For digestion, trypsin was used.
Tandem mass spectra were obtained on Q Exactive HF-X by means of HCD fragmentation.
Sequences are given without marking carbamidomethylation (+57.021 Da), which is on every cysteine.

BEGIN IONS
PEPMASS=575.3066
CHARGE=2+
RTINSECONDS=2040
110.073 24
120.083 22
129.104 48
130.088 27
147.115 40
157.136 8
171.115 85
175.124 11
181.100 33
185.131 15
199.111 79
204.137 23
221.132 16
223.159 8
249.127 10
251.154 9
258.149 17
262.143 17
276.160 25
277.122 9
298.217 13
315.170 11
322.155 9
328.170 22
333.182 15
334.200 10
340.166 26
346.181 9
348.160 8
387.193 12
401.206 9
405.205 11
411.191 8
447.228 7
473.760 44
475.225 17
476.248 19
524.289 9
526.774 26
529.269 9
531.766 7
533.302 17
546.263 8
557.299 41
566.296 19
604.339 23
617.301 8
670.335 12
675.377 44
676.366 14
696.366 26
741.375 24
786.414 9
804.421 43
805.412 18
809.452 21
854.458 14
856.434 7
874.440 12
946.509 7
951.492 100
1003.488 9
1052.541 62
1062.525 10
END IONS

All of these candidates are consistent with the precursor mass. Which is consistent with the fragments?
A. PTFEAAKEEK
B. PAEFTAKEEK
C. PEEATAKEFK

Final answer: A, PTFEAAKEEK. Number of matched b and y ions: 18 for A, 11 for B and 4 for C.

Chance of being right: 90%
Assignments: F immonium at 120.083, y1-H2O at 129.104, y1-NH3 at 130.088, y1 at 147.115, a2 at 171.115, b2-H2O at 181.100, b2 at 199.111, TF-CO internal at 221.132, TF internal at 249.127, y2-H2O at 258.149, y2 at 276.160, FE internal at 277.122, b3-H2O at 328.170, b3 at 346.181, FEA internal at 348.160, y3-H2O at 387.193, y3 at 405.205, a4 at 447.228, b4 at 475.225, y8++ at 476.248, y9++ at 526.774, y4 at 533.302, b5 at 546.263, precursor-H2O++ at 566.296, y5 at 604.339, b6 at 617.301, y6 at 675.377, y7-H2O at 786.414, y7 at 804.421, b8-H2O at 856.434, b8 at 874.440, y8 at 951.492, b9 at 1003.488, y9 at 1052.541